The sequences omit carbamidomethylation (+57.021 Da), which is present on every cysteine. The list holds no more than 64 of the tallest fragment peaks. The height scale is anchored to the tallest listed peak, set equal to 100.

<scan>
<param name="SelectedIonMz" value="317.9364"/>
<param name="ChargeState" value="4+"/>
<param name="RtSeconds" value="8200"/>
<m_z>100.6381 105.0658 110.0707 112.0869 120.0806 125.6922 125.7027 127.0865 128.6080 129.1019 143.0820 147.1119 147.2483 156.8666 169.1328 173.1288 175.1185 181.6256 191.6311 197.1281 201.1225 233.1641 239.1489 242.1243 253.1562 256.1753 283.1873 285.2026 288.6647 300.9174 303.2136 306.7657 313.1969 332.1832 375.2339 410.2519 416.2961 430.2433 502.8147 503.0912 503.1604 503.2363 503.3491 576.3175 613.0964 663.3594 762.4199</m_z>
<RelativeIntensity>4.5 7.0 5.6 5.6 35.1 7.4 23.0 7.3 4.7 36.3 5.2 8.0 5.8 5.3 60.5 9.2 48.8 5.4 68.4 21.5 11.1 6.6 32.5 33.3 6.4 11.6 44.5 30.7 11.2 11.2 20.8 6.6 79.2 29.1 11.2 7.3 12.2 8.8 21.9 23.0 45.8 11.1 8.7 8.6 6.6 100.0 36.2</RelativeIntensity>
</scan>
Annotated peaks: 175.1185 (y1+); 303.2136 (y2+); 416.2961 (y3+); 288.6647 (y4++); 663.3594 (y5+); 332.1832 (y5++); 762.4199 (y6+); 430.2433 (y7++); 256.1753 (b2+); 313.1969 (b3+); 410.2519 (b4+); 239.1489 (b2-NH3+); 120.0806 (b2-NH3++); 285.2026 (a3+); 169.1328 (internal-PV-CO); 197.1281 (internal-PV); 112.0869 (R-NH3 immonium)
Call: VRGPPVSCIKR
Reliability: high
Mods: only the fixed ones | Molecular formula: C54H97N19O14S | Calculated mass: 1267.7183 Da | Precursor mass error: -1.4 ppm | Matched intensity: 55% | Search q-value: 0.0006 | Source protein: Lactotransferrin (LTF, P02788) | Taxon: Homo sapiens | Residues the ladder does not order: V1-R2

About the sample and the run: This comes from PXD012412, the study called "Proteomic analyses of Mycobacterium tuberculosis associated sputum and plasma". The study's record names Mycobacterium tuberculosis and Homo sapiens. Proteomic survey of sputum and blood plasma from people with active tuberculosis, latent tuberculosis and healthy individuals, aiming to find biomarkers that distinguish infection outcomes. Conditions of this sample: extract: FASP tryptic digest. Protein digestion was performed with trypsin. MS2 spectra: HCD, acquired on Q Exactive.